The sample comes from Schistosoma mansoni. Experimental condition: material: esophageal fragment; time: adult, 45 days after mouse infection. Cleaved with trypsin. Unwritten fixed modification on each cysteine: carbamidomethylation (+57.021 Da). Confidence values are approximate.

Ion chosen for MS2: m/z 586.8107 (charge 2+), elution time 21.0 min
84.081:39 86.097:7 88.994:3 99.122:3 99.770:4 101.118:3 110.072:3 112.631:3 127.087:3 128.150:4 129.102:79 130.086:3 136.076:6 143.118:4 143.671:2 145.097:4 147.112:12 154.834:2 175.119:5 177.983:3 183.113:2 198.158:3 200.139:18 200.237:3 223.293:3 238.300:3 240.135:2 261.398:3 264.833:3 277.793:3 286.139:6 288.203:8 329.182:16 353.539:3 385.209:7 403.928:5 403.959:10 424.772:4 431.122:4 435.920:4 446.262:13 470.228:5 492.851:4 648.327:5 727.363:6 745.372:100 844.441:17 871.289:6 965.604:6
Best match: AKEVPSN[Deamidated]GLEK
Confidence: secure, 98%
Molecular formula: C50H85N13O19 | Theoretical neutral mass: 1171.6085 Da | Matched intensity: 70% | Backbone bonds with an ion: 5 of 10 | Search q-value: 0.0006 | Neutral mass: 1171.607 Da | Order taken from the database: A1-K2, P5-N7, G8-E10
Peak labels:
imm(K-NH3)	84.081
imm(L/I)	86.097
y1-H2O+	129.102
y1-NH3+	130.086
y1+	147.112
b2-NH3+	183.113
b2+	200.139
internal N[Deamidated]GL	286.139
b3+	329.182
y4+	446.262
internal PSN[Deamidated]GL	470.228
b7+	727.363
y7+	745.372
y8+	844.441